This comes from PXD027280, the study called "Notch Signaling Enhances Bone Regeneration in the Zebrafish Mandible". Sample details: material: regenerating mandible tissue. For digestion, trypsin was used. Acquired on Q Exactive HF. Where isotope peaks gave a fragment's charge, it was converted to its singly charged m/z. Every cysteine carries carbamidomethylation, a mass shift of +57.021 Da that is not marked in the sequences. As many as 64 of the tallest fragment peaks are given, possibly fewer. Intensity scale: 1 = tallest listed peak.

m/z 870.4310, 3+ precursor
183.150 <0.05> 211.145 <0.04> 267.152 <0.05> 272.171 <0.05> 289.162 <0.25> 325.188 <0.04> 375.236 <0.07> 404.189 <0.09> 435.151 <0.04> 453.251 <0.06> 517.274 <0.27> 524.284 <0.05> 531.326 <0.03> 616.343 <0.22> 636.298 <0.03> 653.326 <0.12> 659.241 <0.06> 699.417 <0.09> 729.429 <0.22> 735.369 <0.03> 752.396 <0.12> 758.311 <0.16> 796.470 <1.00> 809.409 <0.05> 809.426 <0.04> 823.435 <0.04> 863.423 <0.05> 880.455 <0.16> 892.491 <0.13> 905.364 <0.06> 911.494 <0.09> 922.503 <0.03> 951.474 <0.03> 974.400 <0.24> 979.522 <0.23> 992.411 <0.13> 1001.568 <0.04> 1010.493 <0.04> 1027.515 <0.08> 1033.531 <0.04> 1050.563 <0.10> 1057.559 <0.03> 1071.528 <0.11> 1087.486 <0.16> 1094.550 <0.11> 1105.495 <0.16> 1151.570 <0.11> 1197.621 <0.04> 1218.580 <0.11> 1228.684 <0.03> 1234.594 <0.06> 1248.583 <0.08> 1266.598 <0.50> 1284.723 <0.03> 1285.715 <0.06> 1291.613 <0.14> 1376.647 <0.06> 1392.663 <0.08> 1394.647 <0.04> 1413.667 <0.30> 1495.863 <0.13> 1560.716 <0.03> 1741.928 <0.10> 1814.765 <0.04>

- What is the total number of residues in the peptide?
  24 residues in total.

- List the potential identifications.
  AVPLNQAEVGAFFNGDSYLVLDNR, fairly confident; else AVPLNQEAVGAFFNGDSYLVLDNR, doubtful
The order of two neighbouring residues is in doubt.

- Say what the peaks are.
  y2 at 289.162 | int. PLN at 325.188 | y3 at 404.189 | y4 at 517.274 | int. PLNQA at 524.284 | y5 at 616.343 | int. PLNQAE at 653.326 | y6 at 729.429 | b8 at 823.435 | y7 at 892.491 | b9 at 922.503 | b10 at 979.522 | b11-NH3 at 1033.531 | b11 at 1050.563 | y9 at 1094.550 | y10 at 1151.570 | b12 at 1197.621 | y11-NH3 at 1248.583

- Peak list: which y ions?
  y2, y3, y4, y5, y6, y7, y9 and y10.

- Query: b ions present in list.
  b8, b9, b10, b11 and b12.